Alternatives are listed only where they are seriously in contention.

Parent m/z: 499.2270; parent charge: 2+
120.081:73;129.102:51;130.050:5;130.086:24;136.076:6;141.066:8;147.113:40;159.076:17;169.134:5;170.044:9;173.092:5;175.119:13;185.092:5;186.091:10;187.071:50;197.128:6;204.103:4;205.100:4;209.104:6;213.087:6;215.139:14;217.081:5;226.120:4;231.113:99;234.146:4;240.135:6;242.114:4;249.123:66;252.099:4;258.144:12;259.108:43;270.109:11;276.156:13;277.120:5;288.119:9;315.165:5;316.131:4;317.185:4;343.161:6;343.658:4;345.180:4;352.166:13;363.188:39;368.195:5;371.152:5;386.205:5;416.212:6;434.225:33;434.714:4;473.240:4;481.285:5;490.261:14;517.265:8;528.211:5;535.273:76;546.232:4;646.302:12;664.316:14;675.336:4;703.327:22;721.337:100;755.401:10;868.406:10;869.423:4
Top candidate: EFGETASEK
Confidence: near certain, 99%
Modified residues: none | Elemental formula: C42H64N10O18 | Monoisotopic mass: 996.4400 Da | Explained intensity: 73% | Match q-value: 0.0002 | Neutral mass: 996.439 Da
Assignments: {"721.337": "y7", "535.273": "y5", "120.081": "imm(F)", "249.123": "a2", "129.102": "y1-H2O", "187.071": "int GE", "259.108": "b2-H2O", "147.113": "y1", "363.188": "y3", "434.225": "y4", "130.086": "y1-NH3", "703.327": "y7-H2O", "159.076": "int AS", "664.316": "y6", "352.166": "y7-H2O++", "276.156": "y2", "646.302": "y6-H2O", "258.144": "y2-H2O", "270.109": "int GET-H2O", "868.406": "y8", "288.119": "int GET", "141.066": "int AS-H2O", "517.265": "y5-H2O", "416.212": "y4-H2O", "209.104": "y4-NH3++", "217.081": "int SE", "173.092": "int TA", "277.120": "b2", "316.131": "b3-H2O", "205.100": "int FG", "345.180": "y3-H2O"}

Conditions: Single run from the rat cardiomyoblast cell line H9c2, labelled GA. Protein digestion was performed with trypsin. Ions fragmented via HCD.